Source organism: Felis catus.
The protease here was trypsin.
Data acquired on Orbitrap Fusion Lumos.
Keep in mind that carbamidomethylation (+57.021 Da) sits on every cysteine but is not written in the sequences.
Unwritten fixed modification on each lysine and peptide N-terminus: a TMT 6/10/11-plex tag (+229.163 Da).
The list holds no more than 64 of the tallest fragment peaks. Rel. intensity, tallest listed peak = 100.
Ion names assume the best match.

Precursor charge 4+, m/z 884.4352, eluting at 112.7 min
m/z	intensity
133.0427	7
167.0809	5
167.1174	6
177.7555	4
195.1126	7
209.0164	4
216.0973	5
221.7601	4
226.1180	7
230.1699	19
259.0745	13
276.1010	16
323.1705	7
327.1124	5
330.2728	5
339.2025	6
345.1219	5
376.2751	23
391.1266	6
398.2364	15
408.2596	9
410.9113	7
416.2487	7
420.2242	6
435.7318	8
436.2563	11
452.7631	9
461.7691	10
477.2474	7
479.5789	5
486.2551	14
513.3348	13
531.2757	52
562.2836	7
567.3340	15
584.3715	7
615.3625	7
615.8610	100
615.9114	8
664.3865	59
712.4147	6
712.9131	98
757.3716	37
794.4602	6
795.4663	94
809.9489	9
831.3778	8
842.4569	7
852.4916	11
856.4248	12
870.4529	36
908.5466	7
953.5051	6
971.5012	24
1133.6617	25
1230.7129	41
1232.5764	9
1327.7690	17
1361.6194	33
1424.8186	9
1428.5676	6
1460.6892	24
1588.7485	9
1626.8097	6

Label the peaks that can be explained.
- 615.8610: y9²⁺
- 712.9131: y11²⁺
- 795.4663: y5
- 664.3865: y10²⁺
- 531.2757: b2
- 1230.7129: y9
- 757.3716: b4
- 870.4529: b5
- 1361.6194: b9
- 1133.6617: y8
- 1460.6892: b10
- 971.5012: b6
- 376.2751: y1
- 230.1699: intact tag
- 1327.7690: y10
- 276.1010: int. QM[Oxidation]
- 398.2364: y5²⁺
- 567.3340: y8²⁺
- 513.3348: y2
- 436.2563: int. PPQI
- 1232.5764: b8
- 1588.7485: b11
- 1424.8186: y11
- 323.1705: int. PPQ
- 584.3715: y3
- 226.1180: int. PQ
- 416.2487: b1
- 908.5466: y6
- 410.9113: y9³⁺
- 133.0427: Imm-C(cam)
- 195.1126: int. PP
- 842.4569: a5
- 167.1174: int. PP-CO
- 339.2025: int. PQI
- 420.2242: int. PPPQ
- 391.1266: int. CTE
- 345.1219: int. SCP
- 327.1124: int. SCP-H2O
- 216.0973: int. QS

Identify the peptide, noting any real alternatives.
WDPELTCTEVQM[Oxidation]QSCPPPPQIPNAHK
Probability: 0.99

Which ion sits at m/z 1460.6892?
What appears at m/z 1460.6892 is b10, namely the first 10 residues (WDPELTCTEV), charge 1+.

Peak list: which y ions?
y1, y2, y3, y5, y6, y8, y9, y10 and y11.